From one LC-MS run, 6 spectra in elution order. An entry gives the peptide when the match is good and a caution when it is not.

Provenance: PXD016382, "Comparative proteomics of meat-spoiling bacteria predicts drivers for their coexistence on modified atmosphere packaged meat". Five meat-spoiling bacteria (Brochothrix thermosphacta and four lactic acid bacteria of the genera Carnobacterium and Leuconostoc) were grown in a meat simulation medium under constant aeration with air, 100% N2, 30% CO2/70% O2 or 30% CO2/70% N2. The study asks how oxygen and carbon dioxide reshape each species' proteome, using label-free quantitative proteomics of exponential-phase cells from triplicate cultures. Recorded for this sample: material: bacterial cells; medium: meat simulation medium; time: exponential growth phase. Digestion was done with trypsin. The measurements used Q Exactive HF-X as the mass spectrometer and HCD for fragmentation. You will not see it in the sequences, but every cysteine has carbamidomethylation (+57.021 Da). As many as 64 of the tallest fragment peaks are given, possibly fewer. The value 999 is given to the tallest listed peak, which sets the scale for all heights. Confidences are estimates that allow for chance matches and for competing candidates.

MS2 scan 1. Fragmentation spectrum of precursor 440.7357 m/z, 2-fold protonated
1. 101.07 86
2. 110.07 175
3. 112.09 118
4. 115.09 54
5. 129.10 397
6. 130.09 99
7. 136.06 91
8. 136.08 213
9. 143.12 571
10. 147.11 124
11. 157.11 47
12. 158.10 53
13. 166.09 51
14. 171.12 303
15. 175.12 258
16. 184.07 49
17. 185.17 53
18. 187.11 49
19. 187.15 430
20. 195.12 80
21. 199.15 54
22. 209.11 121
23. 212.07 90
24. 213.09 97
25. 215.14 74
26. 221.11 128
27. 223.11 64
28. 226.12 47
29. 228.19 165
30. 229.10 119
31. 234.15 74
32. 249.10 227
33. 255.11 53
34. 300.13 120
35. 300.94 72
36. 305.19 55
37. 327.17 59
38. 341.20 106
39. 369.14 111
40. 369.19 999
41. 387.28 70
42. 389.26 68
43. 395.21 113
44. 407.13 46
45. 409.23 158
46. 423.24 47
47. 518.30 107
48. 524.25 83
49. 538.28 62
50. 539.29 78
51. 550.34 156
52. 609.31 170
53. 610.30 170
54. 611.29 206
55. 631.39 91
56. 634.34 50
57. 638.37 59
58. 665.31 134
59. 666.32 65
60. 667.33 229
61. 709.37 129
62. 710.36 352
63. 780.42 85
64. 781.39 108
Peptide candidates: {"VAVSN[+0.9840]AYR": "very high"}
Fragment assignments:
1. 101.07 86 "n/a"
2. 110.07 175 "n/a"
3. 112.09 118 "imm. R-NH3"
4. 115.09 54 "n/a"
5. 129.10 397 "n/a"
6. 130.09 99 "n/a"
7. 136.06 91 "n/a"
8. 136.08 213 "imm. Y"
9. 143.12 571 "a2"
10. 147.11 124 "n/a"
11. 157.11 47 "y1-H2O"
12. 158.10 53 "y1-NH3"
13. 166.09 51 "n/a"
14. 171.12 303 "b2"
15. 175.12 258 "y1"
16. 184.07 49 "n/a"
17. 185.17 53 "n/a"
18. 187.11 49 "n/a"
19. 187.15 430 "n/a"
20. 195.12 80 "n/a"
21. 199.15 54 "n/a"
22. 209.11 121 "n/a"
23. 212.07 90 "n/a"
24. 213.09 97 "n/a"
25. 215.14 74 "n/a"
26. 221.11 128 "n/a"
27. 223.11 64 "n/a"
28. 226.12 47 "n/a"
29. 228.19 165 "n/a"
30. 229.10 119 "n/a"
31. 234.15 74 "n/a"
32. 249.10 227 "n/a"
33. 255.11 53 "n/a"
34. 300.13 120 "n/a"
35. 300.94 72 "n/a"
36. 305.19 55 "n/a"
37. 327.17 59 "n/a"
38. 341.20 106 "n/a"
39. 369.14 111 "n/a"
40. 369.19 999 "n/a"
41. 387.28 70 "n/a"
42. 389.26 68 "n/a"
43. 395.21 113 "n/a"
44. 407.13 46 "n/a"
45. 409.23 158 "y3"
46. 423.24 47 "n/a"
47. 518.30 107 "n/a"
48. 524.25 83 "y4"
49. 538.28 62 "n/a"
50. 539.29 78 "n/a"
51. 550.34 156 "n/a"
52. 609.31 170 "n/a"
53. 610.30 170 "n/a"
54. 611.29 206 "y5"
55. 631.39 91 "n/a"
56. 634.34 50 "n/a"
57. 638.37 59 "n/a"
58. 665.31 134 "n/a"
59. 666.32 65 "n/a"
60. 667.33 229 "n/a"
61. 709.37 129 "n/a"
62. 710.36 352 "y6"
63. 780.42 85 "n/a"
64. 781.39 108 "y7"

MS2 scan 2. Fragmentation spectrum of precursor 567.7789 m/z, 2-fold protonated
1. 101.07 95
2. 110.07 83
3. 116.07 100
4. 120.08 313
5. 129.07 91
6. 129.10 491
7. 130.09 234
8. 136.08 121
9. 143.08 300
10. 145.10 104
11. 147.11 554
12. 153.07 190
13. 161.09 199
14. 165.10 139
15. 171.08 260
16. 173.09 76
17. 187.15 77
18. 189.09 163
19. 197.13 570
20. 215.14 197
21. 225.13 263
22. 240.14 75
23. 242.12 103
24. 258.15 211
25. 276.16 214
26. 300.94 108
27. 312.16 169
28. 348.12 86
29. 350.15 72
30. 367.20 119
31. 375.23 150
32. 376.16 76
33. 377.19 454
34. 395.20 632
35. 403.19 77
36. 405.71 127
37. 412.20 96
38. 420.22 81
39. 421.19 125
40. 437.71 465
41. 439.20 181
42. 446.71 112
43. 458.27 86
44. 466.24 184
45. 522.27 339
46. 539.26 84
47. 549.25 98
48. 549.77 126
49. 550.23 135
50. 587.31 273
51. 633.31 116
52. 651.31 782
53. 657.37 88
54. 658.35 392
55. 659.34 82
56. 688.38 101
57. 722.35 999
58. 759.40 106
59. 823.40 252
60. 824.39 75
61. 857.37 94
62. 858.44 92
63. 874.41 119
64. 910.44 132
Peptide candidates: {"[-18.0106]-ELSTAEM[+15.9949]VEK": "moderate"}
Fragment assignments:
1. 101.07 95 "n/a"
2. 110.07 83 "n/a"
3. 116.07 100 "n/a"
4. 120.08 313 "n/a"
5. 129.07 91 "n/a"
6. 129.10 491 "y1-H2O"
7. 130.09 234 "y1-NH3"
8. 136.08 121 "n/a"
9. 143.08 300 "n/a"
10. 145.10 104 "n/a"
11. 147.11 554 "y1"
12. 153.07 190 "n/a"
13. 161.09 199 "n/a"
14. 165.10 139 "n/a"
15. 171.08 260 "n/a"
16. 173.09 76 "n/a"
17. 187.15 77 "n/a"
18. 189.09 163 "n/a"
19. 197.13 570 "a2"
20. 215.14 197 "n/a"
21. 225.13 263 "b2"
22. 240.14 75 "n/a"
23. 242.12 103 "n/a"
24. 258.15 211 "y2-H2O"
25. 276.16 214 "n/a"
26. 300.94 108 "n/a"
27. 312.16 169 "b3"
28. 348.12 86 "int. AEM[+15.9949]"
29. 350.15 72 "n/a"
30. 367.20 119 "n/a"
31. 375.23 150 "y3"
32. 376.16 76 "int. EM[+15.9949]V"
33. 377.19 454 "n/a"
34. 395.20 632 "b4-H2O"
35. 403.19 77 "n/a"
36. 405.71 127 "n/a"
37. 412.20 96 "y7^2"
38. 420.22 81 "n/a"
39. 421.19 125 "n/a"
40. 437.71 465 "n/a"
41. 439.20 181 "n/a"
42. 446.71 112 "y8-H2O^2"
43. 458.27 86 "y4-CH4SO"
44. 466.24 184 "b5-H2O"
45. 522.27 339 "y4"
46. 539.26 84 "n/a"
47. 549.25 98 "n/a"
48. 549.77 126 "n/a"
49. 550.23 135 "n/a"
50. 587.31 273 "y5-CH4SO"
51. 633.31 116 "y5-H2O"
52. 651.31 782 "y5"
53. 657.37 88 "n/a"
54. 658.35 392 "y6-CH4SO"
55. 659.34 82 "n/a"
56. 688.38 101 "n/a"
57. 722.35 999 "y6"
58. 759.40 106 "y7-CH4SO"
59. 823.40 252 "y7"
60. 824.39 75 "n/a"
61. 857.37 94 "n/a"
62. 858.44 92 "n/a"
63. 874.41 119 "n/a"
64. 910.44 132 "y8"

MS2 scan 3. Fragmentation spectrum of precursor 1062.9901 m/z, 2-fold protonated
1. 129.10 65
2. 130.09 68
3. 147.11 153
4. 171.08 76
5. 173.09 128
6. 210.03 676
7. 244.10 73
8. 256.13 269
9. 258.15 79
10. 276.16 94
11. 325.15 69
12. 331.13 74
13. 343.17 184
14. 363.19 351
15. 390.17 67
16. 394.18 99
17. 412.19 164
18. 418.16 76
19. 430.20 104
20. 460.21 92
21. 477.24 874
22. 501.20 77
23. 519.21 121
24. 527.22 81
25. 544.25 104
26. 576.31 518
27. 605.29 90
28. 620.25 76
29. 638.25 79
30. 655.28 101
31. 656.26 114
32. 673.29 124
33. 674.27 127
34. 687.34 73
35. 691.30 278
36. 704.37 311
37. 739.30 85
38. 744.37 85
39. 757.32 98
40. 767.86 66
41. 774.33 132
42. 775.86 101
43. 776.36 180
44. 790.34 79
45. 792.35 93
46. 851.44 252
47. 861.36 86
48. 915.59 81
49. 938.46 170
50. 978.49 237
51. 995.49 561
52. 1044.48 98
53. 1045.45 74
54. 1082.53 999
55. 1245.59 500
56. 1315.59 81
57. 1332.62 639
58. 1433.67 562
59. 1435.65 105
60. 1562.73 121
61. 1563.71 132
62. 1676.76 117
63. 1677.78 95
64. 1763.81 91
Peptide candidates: {"ATTSSNETSYSGSFQVNSEK isolated at M+1": "very high"}
Fragment assignments:
1. 129.10 65 "y1-H2O"
2. 130.09 68 "y1-NH3"
3. 147.11 153 "y1"
4. 171.08 76 "n/a"
5. 173.09 128 "b2"
6. 210.03 676 "n/a"
7. 244.10 73 "int. NE"
8. 256.13 269 "b3-H2O"
9. 258.15 79 "y2-H2O"
10. 276.16 94 "y2"
11. 325.15 69 "n/a"
12. 331.13 74 "int. SNE"
13. 343.17 184 "b4-H2O"
14. 363.19 351 "y3"
15. 390.17 67 "int. TSSN"
16. 394.18 99 "n/a"
17. 412.19 164 "n/a"
18. 418.16 76 "int. SSNE"
19. 430.20 104 "b5-H2O"
20. 460.21 92 "y4-NH3"
21. 477.24 874 "y4"
22. 501.20 77 "n/a"
23. 519.21 121 "n/a"
24. 527.22 81 "n/a"
25. 544.25 104 "b6-H2O"
26. 576.31 518 "y5"
27. 605.29 90 "n/a"
28. 620.25 76 "n/a"
29. 638.25 79 "n/a"
30. 655.28 101 "n/a"
31. 656.26 114 "n/a"
32. 673.29 124 "b7-H2O"
33. 674.27 127 "b7-NH3"
34. 687.34 73 "y6-NH3"
35. 691.30 278 "b7"
36. 704.37 311 "y6"
37. 739.30 85 "n/a"
38. 744.37 85 "n/a"
39. 757.32 98 "n/a"
40. 767.86 66 "n/a"
41. 774.33 132 "b8-H2O"
42. 775.86 101 "n/a"
43. 776.36 180 "n/a"
44. 790.34 79 "n/a"
45. 792.35 93 "b8"
46. 851.44 252 "y7"
47. 861.36 86 "b9-H2O"
48. 915.59 81 "n/a"
49. 938.46 170 "y8"
50. 978.49 237 "n/a"
51. 995.49 561 "y9"
52. 1044.48 98 "n/a"
53. 1045.45 74 "n/a"
54. 1082.53 999 "y10"
55. 1245.59 500 "y11"
56. 1315.59 81 "y12-NH3"
57. 1332.62 639 "y12"
58. 1433.67 562 "y13"
59. 1435.65 105 "n/a"
60. 1562.73 121 "n/a"
61. 1563.71 132 "n/a"
62. 1676.76 117 "y15"
63. 1677.78 95 "n/a"
64. 1763.81 91 "y16"

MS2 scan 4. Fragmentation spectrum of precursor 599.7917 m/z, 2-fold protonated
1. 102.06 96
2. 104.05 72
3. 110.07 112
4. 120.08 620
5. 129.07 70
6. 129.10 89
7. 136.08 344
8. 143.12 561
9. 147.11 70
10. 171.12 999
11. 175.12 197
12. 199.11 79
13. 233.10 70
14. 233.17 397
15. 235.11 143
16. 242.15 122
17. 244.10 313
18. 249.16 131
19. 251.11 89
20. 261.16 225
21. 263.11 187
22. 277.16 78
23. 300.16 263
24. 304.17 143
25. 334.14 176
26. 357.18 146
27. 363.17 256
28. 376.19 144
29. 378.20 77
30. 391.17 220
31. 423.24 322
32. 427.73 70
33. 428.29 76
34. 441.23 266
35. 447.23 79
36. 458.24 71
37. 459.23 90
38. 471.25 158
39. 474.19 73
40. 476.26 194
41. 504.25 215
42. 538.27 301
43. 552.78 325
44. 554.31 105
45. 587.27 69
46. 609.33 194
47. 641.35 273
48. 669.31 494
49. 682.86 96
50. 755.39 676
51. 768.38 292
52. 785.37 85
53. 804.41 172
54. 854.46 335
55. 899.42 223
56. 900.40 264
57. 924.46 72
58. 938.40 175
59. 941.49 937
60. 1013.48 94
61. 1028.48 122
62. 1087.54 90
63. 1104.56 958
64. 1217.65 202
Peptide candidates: {"GLEMVMN[+0.9840]TFR": "very high"}
Fragment assignments:
1. 102.06 96 "imm. E"
2. 104.05 72 "imm. M"
3. 110.07 112 "n/a"
4. 120.08 620 "imm. F"
5. 129.07 70 "n/a"
6. 129.10 89 "n/a"
7. 136.08 344 "n/a"
8. 143.12 561 "a2"
9. 147.11 70 "n/a"
10. 171.12 999 "b2"
11. 175.12 197 "y1"
12. 199.11 79 "n/a"
13. 233.10 70 "n/a"
14. 233.17 397 "n/a"
15. 235.11 143 "n/a"
16. 242.15 122 "n/a"
17. 244.10 313 "n/a"
18. 249.16 131 "n/a"
19. 251.11 89 "n/a"
20. 261.16 225 "n/a"
21. 263.11 187 "n/a"
22. 277.16 78 "n/a"
23. 300.16 263 "b3"
24. 304.17 143 "n/a"
25. 334.14 176 "n/a"
26. 357.18 146 "n/a"
27. 363.17 256 "n/a"
28. 376.19 144 "n/a"
29. 378.20 77 "n/a"
30. 391.17 220 "n/a"
31. 423.24 322 "y3"
32. 427.73 70 "n/a"
33. 428.29 76 "n/a"
34. 441.23 266 "n/a"
35. 447.23 79 "n/a"
36. 458.24 71 "n/a"
37. 459.23 90 "n/a"
38. 471.25 158 "n/a"
39. 474.19 73 "n/a"
40. 476.26 194 "n/a"
41. 504.25 215 "n/a"
42. 538.27 301 "y4"
43. 552.78 325 "n/a"
44. 554.31 105 "n/a"
45. 587.27 69 "n/a"
46. 609.33 194 "n/a"
47. 641.35 273 "n/a"
48. 669.31 494 "y5"
49. 682.86 96 "n/a"
50. 755.39 676 "n/a"
51. 768.38 292 "y6"
52. 785.37 85 "n/a"
53. 804.41 172 "n/a"
54. 854.46 335 "n/a"
55. 899.42 223 "y7"
56. 900.40 264 "n/a"
57. 924.46 72 "n/a"
58. 938.40 175 "n/a"
59. 941.49 937 "n/a"
60. 1013.48 94 "n/a"
61. 1028.48 122 "y8"
62. 1087.54 90 "n/a"
63. 1104.56 958 "n/a"
64. 1217.65 202 "n/a"

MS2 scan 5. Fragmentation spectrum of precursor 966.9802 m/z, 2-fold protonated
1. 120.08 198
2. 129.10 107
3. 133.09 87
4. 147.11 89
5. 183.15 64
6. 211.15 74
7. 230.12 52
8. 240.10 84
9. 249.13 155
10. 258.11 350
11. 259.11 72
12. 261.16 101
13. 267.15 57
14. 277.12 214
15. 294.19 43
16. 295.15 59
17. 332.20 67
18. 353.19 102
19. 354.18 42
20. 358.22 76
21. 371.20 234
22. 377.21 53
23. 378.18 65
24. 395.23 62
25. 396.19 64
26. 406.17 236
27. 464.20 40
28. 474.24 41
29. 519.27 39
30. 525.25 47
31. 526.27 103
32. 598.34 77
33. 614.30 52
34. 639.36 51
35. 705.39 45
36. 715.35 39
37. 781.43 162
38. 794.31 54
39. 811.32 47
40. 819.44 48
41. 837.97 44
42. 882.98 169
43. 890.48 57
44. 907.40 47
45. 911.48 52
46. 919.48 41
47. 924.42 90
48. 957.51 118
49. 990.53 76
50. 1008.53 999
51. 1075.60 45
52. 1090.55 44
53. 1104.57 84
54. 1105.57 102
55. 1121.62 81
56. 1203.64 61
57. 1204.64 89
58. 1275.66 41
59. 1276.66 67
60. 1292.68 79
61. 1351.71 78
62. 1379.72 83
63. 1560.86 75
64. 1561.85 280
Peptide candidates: {"FEEFSGNIPGSGALMTFK isolated at M+1": "very high"}
Fragment assignments:
1. 120.08 198 "imm. F"
2. 129.10 107 "y1-H2O"
3. 133.09 87 "n/a"
4. 147.11 89 "y1"
5. 183.15 64 "int. IP-CO"
6. 211.15 74 "int. IP"
7. 230.12 52 "n/a"
8. 240.10 84 "n/a"
9. 249.13 155 "a2"
10. 258.11 350 "n/a"
11. 259.11 72 "b2-H2O"
12. 261.16 101 "n/a"
13. 267.15 57 "n/a"
14. 277.12 214 "b2"
15. 294.19 43 "y2"
16. 295.15 59 "n/a"
17. 332.20 67 "n/a"
18. 353.19 102 "n/a"
19. 354.18 42 "n/a"
20. 358.22 76 "n/a"
21. 371.20 234 "n/a"
22. 377.21 53 "n/a"
23. 378.18 65 "n/a"
24. 395.23 62 "y3"
25. 396.19 64 "n/a"
26. 406.17 236 "b3"
27. 464.20 40 "n/a"
28. 474.24 41 "n/a"
29. 519.27 39 "n/a"
30. 525.25 47 "n/a"
31. 526.27 103 "y4"
32. 598.34 77 "n/a"
33. 614.30 52 "n/a"
34. 639.36 51 "y5"
35. 705.39 45 "n/a"
36. 715.35 39 "n/a"
37. 781.43 162 "n/a"
38. 794.31 54 "b7-NH3"
39. 811.32 47 "n/a"
40. 819.44 48 "n/a"
41. 837.97 44 "n/a"
42. 882.98 169 "n/a"
43. 890.48 57 "n/a"
44. 907.40 47 "b8-NH3"
45. 911.48 52 "y9"
46. 919.48 41 "n/a"
47. 924.42 90 "b8"
48. 957.51 118 "n/a"
49. 990.53 76 "y10-H2O"
50. 1008.53 999 "y10"
51. 1075.60 45 "n/a"
52. 1090.55 44 "n/a"
53. 1104.57 84 "n/a"
54. 1105.57 102 "n/a"
55. 1121.62 81 "y11"
56. 1203.64 61 "n/a"
57. 1204.64 89 "n/a"
58. 1275.66 41 "y13-NH3"
59. 1276.66 67 "y13-NH3 iso1"
60. 1292.68 79 "y13"
61. 1351.71 78 "n/a"
62. 1379.72 83 "y14"
63. 1560.86 75 "n/a"
64. 1561.85 280 "n/a"

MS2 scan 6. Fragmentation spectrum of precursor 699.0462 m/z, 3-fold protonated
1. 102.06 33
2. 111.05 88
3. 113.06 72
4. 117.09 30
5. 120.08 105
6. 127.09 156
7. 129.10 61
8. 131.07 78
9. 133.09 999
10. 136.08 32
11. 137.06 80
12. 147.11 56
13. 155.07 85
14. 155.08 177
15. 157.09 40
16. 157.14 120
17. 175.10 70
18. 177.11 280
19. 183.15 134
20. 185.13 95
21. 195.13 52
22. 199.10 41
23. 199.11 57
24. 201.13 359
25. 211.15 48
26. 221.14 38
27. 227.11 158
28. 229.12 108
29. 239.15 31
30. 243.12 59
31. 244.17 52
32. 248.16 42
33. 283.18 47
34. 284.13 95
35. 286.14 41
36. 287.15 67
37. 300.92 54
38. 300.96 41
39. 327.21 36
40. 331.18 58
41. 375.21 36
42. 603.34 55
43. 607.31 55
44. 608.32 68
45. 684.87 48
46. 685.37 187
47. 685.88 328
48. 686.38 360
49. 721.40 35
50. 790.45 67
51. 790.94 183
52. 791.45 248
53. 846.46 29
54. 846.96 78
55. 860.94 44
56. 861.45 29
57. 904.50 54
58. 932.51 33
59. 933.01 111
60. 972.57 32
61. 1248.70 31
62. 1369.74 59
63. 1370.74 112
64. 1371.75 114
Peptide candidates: no confident match